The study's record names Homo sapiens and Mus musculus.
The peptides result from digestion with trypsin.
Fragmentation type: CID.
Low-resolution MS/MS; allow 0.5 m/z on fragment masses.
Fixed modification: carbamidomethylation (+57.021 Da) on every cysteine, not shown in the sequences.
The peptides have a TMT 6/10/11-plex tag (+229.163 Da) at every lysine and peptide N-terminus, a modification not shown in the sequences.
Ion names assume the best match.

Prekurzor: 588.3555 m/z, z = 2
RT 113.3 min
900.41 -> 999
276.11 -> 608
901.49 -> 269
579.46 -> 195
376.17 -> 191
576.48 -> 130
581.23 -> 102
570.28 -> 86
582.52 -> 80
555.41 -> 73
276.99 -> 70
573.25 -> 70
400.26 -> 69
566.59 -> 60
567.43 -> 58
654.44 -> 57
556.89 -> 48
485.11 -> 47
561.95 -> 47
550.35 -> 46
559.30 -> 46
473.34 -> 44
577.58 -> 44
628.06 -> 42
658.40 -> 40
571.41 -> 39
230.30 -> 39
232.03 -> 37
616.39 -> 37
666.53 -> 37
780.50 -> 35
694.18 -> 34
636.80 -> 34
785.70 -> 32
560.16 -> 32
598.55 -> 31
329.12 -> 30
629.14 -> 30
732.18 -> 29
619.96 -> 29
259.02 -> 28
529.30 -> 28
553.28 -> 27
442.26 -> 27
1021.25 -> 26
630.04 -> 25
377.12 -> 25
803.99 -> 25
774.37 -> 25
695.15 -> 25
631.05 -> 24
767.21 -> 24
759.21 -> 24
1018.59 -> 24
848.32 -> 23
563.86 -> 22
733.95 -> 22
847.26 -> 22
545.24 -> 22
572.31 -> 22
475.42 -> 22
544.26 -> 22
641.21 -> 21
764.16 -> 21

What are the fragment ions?
y2: 276.11
b1: 329.12
b2: 442.26
b3: 555.41
b4: 654.44
b6: 900.41
parent-H2O^2: 579.46
b6 M+1: 901.49

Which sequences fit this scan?
VLLVMDTR
Match confidence: strong

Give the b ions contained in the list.
b1, b2, b3, b4 and b6.

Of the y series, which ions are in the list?
y2.

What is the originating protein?
Ribosomal protein S6 kinase delta-1 (RPS6KC1, Q96S38, Homo sapiens), residues 349 to 356 (other genes whose proteins hold it: 1).

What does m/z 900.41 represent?
Assignment for m/z 900.41: b6, i.e. the first 6 residues (VLLVMD), charge 1+.